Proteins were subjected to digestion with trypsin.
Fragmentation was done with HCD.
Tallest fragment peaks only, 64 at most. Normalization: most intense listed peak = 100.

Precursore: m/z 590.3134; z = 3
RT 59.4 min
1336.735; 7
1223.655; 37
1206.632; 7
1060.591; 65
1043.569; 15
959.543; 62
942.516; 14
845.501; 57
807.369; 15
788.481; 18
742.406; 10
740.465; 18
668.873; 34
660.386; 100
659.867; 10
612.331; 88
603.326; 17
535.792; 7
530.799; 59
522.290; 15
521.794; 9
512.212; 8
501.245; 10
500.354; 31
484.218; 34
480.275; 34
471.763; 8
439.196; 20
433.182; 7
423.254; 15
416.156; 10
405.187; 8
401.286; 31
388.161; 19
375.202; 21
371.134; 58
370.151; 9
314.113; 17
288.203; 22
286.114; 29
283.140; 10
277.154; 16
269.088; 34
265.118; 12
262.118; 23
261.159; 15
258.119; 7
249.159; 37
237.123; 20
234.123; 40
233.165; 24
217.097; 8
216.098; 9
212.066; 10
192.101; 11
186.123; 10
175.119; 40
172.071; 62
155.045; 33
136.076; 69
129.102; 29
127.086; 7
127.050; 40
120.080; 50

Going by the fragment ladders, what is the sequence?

The precursor at m/z 590.3134 with charge 3+ has a neutral mass of 1767.918 Da.

Stepping through the y ions from the C-terminus, beginning from water plus a proton (19.018):
y1 175.119: +156.101 = R
y2 288.203: +113.084 = L/I
y3 401.286: +113.083 = L/I
y4 500.354: +99.068 = V
y5 660.386: +160.032 = C(+57.02)
y6 788.481: +128.095 = K
y7 845.501: +57.020 = G
y8 959.543: +114.042 = N
y9 1060.591: +101.048 = T
y10 1223.655: +163.064 = Y
y11 1336.735: +113.080 = L/I
Last y -> MH+ (whole peptide): 432.19 = an open gap

b fragments, read from the N-terminus, starting with one proton (1.007):
b2 172.071: +171.064 = a gap (could be G + N, in either order)
b3 286.114: +114.043 = N
b4 433.182: +147.068 = F

Reading, N- to C-terminus: <gap 171.064>NFLYTNGKC[Carbamidomethyl]VLLR (unresolved stretches are given as masses). Mass does not tell L from I, so L stands for either.

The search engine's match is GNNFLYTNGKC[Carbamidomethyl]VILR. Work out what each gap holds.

GN accounts for the 171.064 gap (calc. 171.064).
Peptide mass: 1767.909 Da (calculated).

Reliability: 99%
Marked peaks: 660.386 y5 | 612.331 y10++ | 136.076 Y immonium | 1060.591 y9 | 959.543 y8 | 172.071 b2 | 530.799 y9++ | 845.501 y7 | 120.080 F immonium | 234.123 internal NF-CO | 175.119 y1 | 249.159 internal LY-CO | 1223.655 y10 | 480.275 y8++ | 269.088 b3-NH3 | 668.873 y11++ | 155.045 b2-NH3 | 401.286 y3 | 500.354 y4 | 286.114 b3 | 233.165 internal FL-CO | 262.118 internal NF | 288.203 y2 | 375.202 internal NFL | 237.123 internal YT-CO | 788.481 y6 | 603.326 y10-H2O++ | 277.154 internal LY | 261.159 internal FL | 1043.569 y9-NH3 | 423.254 y7++ | 522.290 y9-NH3++ | 942.516 y8-NH3 | 265.118 internal YT | 186.123 internal GK | 416.156 b4-NH3 | 742.406 y12++ | 659.867 y11-H2O++ | 521.794 y9-H2O++ | 216.098 internal TN | 471.763 y8-NH3++ | 405.187 a4 | 433.182 b4 | 1206.632 y10-NH3 | 258.119 a3 | 1336.735 y11